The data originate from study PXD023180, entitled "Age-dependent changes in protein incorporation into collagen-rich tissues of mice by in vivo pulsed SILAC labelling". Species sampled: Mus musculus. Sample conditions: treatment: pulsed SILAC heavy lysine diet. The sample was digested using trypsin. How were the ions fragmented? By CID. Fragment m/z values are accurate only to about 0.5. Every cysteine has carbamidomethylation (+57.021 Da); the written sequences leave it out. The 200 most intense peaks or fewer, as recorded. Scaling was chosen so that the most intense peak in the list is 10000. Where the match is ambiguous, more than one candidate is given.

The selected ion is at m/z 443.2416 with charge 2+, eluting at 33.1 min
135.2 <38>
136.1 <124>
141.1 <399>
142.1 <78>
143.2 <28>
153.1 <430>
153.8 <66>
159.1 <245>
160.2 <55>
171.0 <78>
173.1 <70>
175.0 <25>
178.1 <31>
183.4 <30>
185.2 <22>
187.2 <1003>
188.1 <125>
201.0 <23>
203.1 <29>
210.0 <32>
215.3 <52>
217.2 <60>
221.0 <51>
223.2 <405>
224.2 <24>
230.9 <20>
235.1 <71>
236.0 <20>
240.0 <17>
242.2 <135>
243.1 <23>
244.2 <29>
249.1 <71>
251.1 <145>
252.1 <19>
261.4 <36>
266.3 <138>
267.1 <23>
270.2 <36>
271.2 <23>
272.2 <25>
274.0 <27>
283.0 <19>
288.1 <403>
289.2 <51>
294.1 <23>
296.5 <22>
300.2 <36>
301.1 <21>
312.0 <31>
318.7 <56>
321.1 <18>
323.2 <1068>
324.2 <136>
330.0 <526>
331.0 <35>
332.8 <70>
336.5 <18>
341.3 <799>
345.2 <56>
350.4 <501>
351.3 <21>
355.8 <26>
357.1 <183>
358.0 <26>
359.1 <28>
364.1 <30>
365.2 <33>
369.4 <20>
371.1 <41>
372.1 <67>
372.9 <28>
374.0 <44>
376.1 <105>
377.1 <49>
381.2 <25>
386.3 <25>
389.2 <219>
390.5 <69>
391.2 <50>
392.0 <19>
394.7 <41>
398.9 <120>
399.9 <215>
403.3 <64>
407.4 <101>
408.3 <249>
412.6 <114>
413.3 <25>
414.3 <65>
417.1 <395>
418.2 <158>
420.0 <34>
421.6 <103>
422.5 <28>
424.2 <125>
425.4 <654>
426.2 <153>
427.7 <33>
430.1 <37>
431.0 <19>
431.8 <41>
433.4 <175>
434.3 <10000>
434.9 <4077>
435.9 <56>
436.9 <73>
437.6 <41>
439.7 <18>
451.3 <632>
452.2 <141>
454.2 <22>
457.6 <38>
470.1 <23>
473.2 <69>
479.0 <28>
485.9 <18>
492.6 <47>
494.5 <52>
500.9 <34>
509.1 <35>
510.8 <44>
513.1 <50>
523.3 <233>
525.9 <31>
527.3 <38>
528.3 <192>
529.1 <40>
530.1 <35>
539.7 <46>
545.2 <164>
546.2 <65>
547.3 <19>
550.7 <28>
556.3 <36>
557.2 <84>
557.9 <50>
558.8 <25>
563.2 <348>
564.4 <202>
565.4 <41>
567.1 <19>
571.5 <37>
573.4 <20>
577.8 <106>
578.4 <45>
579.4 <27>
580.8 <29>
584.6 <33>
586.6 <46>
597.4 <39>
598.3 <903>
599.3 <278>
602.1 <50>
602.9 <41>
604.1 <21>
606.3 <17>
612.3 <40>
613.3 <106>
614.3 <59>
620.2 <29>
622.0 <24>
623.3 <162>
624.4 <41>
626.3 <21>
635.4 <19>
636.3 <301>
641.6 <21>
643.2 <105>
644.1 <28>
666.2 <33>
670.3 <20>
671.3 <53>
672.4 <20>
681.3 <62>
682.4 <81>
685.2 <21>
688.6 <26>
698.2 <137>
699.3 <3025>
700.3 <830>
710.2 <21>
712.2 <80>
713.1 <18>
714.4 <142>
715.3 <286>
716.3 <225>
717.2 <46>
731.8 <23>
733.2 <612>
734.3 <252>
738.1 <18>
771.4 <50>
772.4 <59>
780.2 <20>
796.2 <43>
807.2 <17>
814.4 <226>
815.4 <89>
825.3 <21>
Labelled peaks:
153.1,y1
323.2,y3
451.3,y4
598.3,y5
699.3,y6
814.4,y7
187.2,b2
288.1,b3
563.2,b5
733.2,b7
417.1,b4-H2O
715.3,b7-H2O
159.1,a2
434.3,precursor-H2O 2+
452.2,y4 isotope
599.3,y5 isotope
700.3,y6 isotope
734.3,b7 isotope
815.4,y7 isotope
Match: ADTFQGLK[Label:13C(6)], probability 99%
Error: -1.4 ppm | Intensity explained: 55% | Bonds covered: 6 of 7 | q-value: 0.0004 | Measured neutral mass: 884.469 Da | Residues the ladder does not order: G6-L7